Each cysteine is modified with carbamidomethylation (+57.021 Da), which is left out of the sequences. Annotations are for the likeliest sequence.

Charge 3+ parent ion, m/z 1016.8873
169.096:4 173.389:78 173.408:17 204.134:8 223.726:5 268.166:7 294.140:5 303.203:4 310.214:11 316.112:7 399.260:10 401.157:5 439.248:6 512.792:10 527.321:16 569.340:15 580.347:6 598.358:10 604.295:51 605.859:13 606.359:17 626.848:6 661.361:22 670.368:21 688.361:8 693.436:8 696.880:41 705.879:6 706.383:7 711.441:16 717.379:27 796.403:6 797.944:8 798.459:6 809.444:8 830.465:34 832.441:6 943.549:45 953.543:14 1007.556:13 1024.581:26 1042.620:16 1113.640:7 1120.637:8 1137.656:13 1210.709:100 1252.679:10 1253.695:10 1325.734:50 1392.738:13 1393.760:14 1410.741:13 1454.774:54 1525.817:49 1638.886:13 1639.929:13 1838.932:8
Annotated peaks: internal-PA at 169.096; y(2) at 204.134; internal-PAV at 268.166; y(6)-NH3 2+ at 294.140; y(3) at 303.203; b(3)-H2O at 310.214; internal-AED at 316.112; b(4) at 399.260; b(5) at 527.321; b(6)-H2O at 580.347; b(6) at 598.358; y(6) at 604.295; y(12) 2+ at 605.859; y(12) 2+ isotope at 606.359; b(7)-H2O at 693.436; b(7) at 711.441; y(7) at 717.379; y(8) at 830.465; y(9) at 943.549; b(9) at 953.543; b(10)-NH3 at 1007.556; b(10) at 1024.581; y(10) at 1042.620; y(11) at 1113.640; b(11)-NH3 at 1120.637; b(11) at 1137.656; y(12) at 1210.709; b(12) at 1252.679; y(13) at 1325.734; b(14)-H2O at 1392.738; y(14) at 1454.774; y(15) at 1525.817; y(16) at 1638.886; b(18) at 1838.932
Proposed peptides:
1) LTIAQALNQALDSALAEDPAVIILGEDVGK - very strong, 99%
Modified residues: none
Theoretical neutral mass: 3047.6390 Da
Intensity explained: 68%
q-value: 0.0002
Precursor neutral mass: 3047.640 Da
Residues the ladder does not order: L1-A4, N8-Q9, S13-A14, G25-D27, G29-K30

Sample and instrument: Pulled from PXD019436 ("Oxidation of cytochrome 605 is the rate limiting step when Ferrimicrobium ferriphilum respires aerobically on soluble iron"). Source species: Ferrimicrobium acidiphilum DSM 19497. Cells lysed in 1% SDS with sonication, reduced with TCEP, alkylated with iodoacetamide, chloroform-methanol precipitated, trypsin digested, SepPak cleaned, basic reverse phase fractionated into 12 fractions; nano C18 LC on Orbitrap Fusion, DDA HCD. Experimental condition: run type: fraction series; strain: DSM 19497; material: cells; fraction: basic reverse phase fraction 03. Digestion protease: trypsin. Spectra from Orbitrap Fusion, fragmentation method HCD.